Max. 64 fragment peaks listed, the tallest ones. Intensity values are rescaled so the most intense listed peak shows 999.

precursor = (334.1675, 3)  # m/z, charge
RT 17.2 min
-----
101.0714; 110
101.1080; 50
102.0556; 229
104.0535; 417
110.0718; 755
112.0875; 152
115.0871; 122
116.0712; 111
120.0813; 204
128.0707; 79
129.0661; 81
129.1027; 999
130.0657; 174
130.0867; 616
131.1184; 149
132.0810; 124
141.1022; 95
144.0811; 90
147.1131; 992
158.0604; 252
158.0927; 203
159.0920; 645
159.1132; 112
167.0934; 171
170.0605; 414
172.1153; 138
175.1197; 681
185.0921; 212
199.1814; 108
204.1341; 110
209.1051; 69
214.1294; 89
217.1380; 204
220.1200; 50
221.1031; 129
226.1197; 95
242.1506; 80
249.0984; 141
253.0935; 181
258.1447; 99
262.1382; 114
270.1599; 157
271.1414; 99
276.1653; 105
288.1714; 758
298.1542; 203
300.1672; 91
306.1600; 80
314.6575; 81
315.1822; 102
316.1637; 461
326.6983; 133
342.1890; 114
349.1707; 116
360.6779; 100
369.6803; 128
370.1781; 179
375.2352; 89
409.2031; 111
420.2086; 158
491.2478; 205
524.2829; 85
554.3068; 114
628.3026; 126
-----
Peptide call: MLQHAASN[+0.9840]K
Confidence in the match: near certain
Precursor mass error: -0.1 ppm
Explained intensity: 38%
Observed mass: 999.481 Da
Stretches of unproven order: M1-Q3
Annotation: 101.07 -> immonium Q | 101.11 -> immonium K | 104.05 -> immonium M | 110.07 -> immonium H | 129.10 -> y1-H2O | 130.09 -> y1-NH3 | 147.11 -> y1 | 217.14 -> a2 | 262.14 -> y2 | 314.66 -> y6++ | 349.17 -> y3 | 369.68 -> y7-H2O++ | 370.18 -> b7++ | 420.21 -> y4 | 491.25 -> y5 | 628.30 -> y6

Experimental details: Material from Homo sapiens was analysed. The sample: material: cells; extract: HLA class I bound peptides (immunoprecipitation); fraction: SCX fraction 2. Fragmentation | HCD.